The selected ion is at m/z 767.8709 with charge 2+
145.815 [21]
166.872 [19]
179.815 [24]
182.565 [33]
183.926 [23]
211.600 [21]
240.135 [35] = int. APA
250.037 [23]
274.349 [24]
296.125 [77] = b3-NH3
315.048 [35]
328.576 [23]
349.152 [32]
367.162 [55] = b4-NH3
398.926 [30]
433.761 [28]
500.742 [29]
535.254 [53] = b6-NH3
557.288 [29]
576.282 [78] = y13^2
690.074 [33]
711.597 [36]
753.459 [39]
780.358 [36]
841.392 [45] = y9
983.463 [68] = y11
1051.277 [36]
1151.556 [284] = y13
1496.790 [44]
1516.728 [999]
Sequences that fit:
* QPSAPAAASASSSTSSK | 60%

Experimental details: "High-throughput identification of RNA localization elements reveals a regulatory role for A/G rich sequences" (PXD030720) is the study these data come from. Sample organism: Mus musculus. Experimental condition: material: RNA pull-down eluate from differentiated neuronal cell lysate; extract: desthiobiotinylated RNA affinity purification. Digestion: trypsin. The instrument used was Q Exactive HF. These are deconvoluted peaks, so an ion of higher charge, the precursor included, can appear at its 1+ m/z.